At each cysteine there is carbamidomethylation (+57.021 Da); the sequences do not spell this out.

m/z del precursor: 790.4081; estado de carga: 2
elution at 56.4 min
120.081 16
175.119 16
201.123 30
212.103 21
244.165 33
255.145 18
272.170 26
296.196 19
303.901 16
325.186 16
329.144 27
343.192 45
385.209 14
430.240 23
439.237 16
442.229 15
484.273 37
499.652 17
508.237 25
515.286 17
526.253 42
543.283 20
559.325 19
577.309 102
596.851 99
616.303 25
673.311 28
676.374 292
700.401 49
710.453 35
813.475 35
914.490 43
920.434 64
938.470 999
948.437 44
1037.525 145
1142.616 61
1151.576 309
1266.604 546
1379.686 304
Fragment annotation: 175.119 (y1 +R), 272.170 (y2 +P), 430.240 (y4 +SA), 577.309 (y5 +F), 676.374 (y6 +V), 938.470 (y8 +FD), 1037.525 (y9 +V), 1151.576 (y10 +N), 1266.604 (y11 +D), 1379.686 (y12 +L), 201.123 (b2 +VT), 543.283 (b5 +LDN), 255.145 (y2-NH3), 296.196 (b3-H2O), 526.253 (b5-NH3), 329.144 (int DNV), 442.229 (int LDNV), 120.081 (imm. F)
Call: VTLDNVFDVFSAPR, probability 0.99
Formula: C72H110N18O22
Calculated mass: 1578.8042 Da
Error: -1.6 ppm
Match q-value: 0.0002
Protein: Uncharacterized protein (PPAR00522_LOCUS6061, A0A7S0UVM6)
Observed mass: 1578.802 Da
Residues the ladder does not order: V1-T2, F7-D8, S11-A12

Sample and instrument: The analysed material came from Polytomella sp. SAG 198.80. Sample conditions: strain: SAG 198.80; material: cells; medium: HBP medium with butyrate (1 gC/L); time: exponential growth phase. Protease: trypsin. MS instrument: Q Exactive HF.